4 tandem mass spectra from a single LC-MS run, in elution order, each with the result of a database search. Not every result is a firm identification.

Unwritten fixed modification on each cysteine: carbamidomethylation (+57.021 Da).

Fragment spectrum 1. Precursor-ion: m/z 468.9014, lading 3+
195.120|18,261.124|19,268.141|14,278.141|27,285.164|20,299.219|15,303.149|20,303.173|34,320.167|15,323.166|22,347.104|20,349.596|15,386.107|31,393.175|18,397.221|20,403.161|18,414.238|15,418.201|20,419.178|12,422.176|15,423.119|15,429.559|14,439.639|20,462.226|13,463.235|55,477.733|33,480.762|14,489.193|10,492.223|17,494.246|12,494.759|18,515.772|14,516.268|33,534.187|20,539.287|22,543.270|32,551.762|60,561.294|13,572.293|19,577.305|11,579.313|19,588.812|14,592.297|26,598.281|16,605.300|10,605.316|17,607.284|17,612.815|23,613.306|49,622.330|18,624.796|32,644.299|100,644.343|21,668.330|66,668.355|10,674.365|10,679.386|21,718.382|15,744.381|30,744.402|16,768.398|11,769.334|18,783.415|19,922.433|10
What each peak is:
y2-H2O+ 285.164
b2-NH3+ 303.149
y2+ 303.173
b2+ 320.167
y3+ 418.201
parent-NH3+++ 463.235
b4+ 492.223
b8++ 494.246
y9++ 543.270
b9++ 551.762
a5+ 577.305
b5+ 605.300
b10-NH3++ 607.284
y10-NH3++ 612.815
y5+ 644.299
b6-NH3+ 744.381
Assignment: YRDGLRPEDQR
How sure: 70%
Observed mass: 1403.682 Da

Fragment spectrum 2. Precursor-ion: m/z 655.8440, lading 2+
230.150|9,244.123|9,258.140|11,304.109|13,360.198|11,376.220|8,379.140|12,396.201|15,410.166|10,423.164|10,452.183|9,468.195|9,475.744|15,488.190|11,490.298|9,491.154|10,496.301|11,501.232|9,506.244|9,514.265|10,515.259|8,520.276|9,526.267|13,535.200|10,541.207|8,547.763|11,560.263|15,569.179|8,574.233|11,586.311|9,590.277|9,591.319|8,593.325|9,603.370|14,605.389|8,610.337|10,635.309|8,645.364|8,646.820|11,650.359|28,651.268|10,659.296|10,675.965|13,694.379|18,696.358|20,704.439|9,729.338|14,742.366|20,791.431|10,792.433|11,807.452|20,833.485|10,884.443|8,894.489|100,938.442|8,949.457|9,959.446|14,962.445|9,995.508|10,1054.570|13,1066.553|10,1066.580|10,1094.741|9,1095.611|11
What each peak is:
b3+ 304.109
y5+ 593.325
y6+ 694.379
y7+ 807.452
y8+ 894.489
Assignment: SESISLTFEIGK
How sure: 80%
Runners-up: SETVSLTFEIGK (confidence 5%)
Observed mass: 1309.673 Da

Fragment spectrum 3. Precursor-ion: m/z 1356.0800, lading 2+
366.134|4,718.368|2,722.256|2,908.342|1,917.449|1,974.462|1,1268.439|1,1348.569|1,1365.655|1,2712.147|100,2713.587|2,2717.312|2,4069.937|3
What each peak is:
y8+ 917.449
y9+ 974.462
Assignment: ADDGAQYWCEAELDLGAEGPQPYR
How sure: 60%
Observed mass: 2710.145 Da

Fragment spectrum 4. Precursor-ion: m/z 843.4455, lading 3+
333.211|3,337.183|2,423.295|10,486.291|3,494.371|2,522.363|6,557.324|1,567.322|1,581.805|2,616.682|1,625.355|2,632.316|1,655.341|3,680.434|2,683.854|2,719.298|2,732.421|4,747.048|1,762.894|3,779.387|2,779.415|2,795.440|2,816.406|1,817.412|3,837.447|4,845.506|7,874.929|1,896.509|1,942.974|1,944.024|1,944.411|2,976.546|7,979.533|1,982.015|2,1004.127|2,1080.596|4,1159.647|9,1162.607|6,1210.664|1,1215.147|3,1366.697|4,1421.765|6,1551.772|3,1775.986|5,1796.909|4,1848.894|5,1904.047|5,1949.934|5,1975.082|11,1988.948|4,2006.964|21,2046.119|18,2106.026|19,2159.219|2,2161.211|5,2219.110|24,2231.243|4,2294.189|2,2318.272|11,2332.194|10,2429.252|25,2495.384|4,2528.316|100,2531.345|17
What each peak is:
y3+ 333.211
b4+ 423.295
a5+ 494.371
b5+ 522.363
b7+ 680.434
y12++ 683.854
y7+ 732.421
parent-NH3+++ 837.447
y8+ 845.506
y9+ 976.546
y12+ 1366.697
b14+ 1551.772
y18-NH3+ 1988.948
b21+ 2294.189
Assignment: VPILVGTTNHEFGWMLSQALVSK via the M+1 peak
How sure: 90%
Monoisotopic mass: 2526.3305 Da | Observed mass: 2527.315 Da (M+1 peak)

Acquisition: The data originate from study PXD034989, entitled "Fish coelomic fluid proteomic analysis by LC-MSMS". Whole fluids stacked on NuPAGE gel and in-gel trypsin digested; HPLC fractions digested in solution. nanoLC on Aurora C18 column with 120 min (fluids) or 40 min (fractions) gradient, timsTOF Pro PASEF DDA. Protease: trypsin. Measured on timsTOF Pro.